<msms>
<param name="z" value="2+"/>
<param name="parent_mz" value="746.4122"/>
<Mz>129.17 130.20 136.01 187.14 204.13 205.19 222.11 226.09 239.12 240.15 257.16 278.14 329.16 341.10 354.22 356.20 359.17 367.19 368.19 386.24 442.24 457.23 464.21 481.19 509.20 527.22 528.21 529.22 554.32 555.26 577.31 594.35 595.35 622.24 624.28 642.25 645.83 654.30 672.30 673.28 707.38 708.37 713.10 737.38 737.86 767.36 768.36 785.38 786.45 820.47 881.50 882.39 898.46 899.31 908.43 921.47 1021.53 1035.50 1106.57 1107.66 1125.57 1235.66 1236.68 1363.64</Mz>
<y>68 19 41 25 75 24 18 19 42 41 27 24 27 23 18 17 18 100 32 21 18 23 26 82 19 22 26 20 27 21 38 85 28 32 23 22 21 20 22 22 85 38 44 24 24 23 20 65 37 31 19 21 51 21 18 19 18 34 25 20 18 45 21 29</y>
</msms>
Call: KQEANTILLNYGK 0.99
Mods: none
Chemical formula: C66H110N18O21
Calculated mass: 1490.8093 Da
Error: +0.4 ppm
Bonds covered: 11 of 12
From protein: Fungal lipase-type domain-containing protein (Tery_3825, Q10Y05)
Protein positions: 500-512
Organism: Trichodesmium erythraeum
Measured neutral mass: 1490.810 Da
Annotated peaks:
129.17 y1-H2O
136.01 immonium Y
187.14 y2-NH3
204.13 y2
239.12 b2-H2O
257.16 b2
354.22 y6++
367.19 y3
368.19 y3 isotope
386.24 b3
457.23 b4
464.21 y4-NH3
481.19 y4
577.31 y5-NH3
594.35 y5
595.35 y5 isotope
654.30 b6-H2O
672.30 b6
707.38 y6
708.37 y6 isotope
737.38 precursor-H2O++
767.36 b7-H2O
785.38 b7
786.45 b7 isotope
820.47 y7
881.50 b8-NH3
898.46 b8
899.31 b8 isotope
921.47 y8
1035.50 y9
1106.57 y10
1107.66 y10 isotope
1125.57 b10
1235.66 y11
1236.68 y11 isotope
1363.64 y12

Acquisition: Derived from Trichodesmium erythraeum IMS101. Sample details: strain: IMS101. Proteolysis: trypsin. Measurements were performed with Orbitrap Fusion as the instrument. The fragment scans are low resolution (about ±0.5 m/z).